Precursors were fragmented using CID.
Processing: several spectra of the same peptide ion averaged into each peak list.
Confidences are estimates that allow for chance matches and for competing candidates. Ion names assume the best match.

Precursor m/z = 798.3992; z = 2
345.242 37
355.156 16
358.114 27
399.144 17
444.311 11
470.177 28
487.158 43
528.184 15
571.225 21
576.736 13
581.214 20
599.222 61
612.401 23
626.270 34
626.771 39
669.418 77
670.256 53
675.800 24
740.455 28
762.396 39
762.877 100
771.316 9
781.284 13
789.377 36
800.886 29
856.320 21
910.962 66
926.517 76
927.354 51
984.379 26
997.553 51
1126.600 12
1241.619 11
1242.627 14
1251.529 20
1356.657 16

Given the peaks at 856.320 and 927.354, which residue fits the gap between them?
Gap 71.034: alanine (A), residue mass 71.037.

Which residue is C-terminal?
It is lysine (K).

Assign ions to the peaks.
345.242,y3
444.311,y4
612.401,y6
669.418,y7
740.455,y8
926.517,y10
997.553,y11
1126.600,y12
1241.619,y13
1356.657,y14
762.877,y16²⁺
355.156,b4
470.177,b5
599.222,b6
670.256,b7
856.320,b9
927.354,b10
984.379,b11
1251.529,b14
581.214,b6-H2O
781.284,b8-H2O
571.225,a6
789.377,precursor-H2O²⁺
399.144,internal-PADD
528.184,internal-PADDE
1242.627,y13 isotope

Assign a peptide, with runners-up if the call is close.
APADDEAEGAGPAVVVK (0.99)